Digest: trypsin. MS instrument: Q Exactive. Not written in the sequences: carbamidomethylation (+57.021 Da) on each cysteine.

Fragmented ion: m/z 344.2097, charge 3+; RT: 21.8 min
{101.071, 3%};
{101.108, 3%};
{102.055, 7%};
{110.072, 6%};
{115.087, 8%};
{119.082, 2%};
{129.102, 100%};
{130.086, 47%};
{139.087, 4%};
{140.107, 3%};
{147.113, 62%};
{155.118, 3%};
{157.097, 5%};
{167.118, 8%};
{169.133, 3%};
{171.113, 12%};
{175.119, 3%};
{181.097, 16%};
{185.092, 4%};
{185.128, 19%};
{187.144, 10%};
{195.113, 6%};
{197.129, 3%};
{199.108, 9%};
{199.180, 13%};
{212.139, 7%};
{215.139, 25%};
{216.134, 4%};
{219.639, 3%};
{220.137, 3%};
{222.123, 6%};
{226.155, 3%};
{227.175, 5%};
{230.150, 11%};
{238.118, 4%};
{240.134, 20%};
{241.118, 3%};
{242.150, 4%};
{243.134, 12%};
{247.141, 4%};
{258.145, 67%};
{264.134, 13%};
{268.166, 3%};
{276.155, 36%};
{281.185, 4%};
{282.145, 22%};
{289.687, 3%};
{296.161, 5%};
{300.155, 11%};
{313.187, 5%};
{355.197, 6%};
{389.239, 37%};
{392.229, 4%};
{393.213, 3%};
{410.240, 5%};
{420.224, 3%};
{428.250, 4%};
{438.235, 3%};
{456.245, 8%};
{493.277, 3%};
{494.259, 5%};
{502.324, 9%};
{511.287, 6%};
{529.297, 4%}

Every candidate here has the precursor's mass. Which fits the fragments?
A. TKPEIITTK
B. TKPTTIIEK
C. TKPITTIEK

B, namely TKPTTIIEK. Matches (b and y ions) = 4 for A, 7 for B and 4 for C.

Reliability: almost certain
Assigned peaks: 147.113 y(1), 276.155 y(2), 389.239 y(3), 502.324 y(4), 230.150 b(2), 428.250 b(4), 529.297 b(5), 129.102 y(1)-H2O, 130.086 y(1)-NH3, 258.145 y(2)-H2O, 212.139 b(2)-H2O, 410.240 b(4)-H2O, 511.287 b(5)-H2O, 171.113 internal-PT-CO, 181.097 internal-PT-H2O, 187.144 internal-TI-CO, 197.129 internal-TI-H2O, 199.108 internal-PT, 199.180 internal-II-CO, 215.139 internal-TI, 226.155 internal-KP, 227.175 internal-II, 243.134 internal-IE, 282.145 internal-PTT-H2O, 300.155 internal-PTT, 101.108 imm(K), 102.055 imm(E)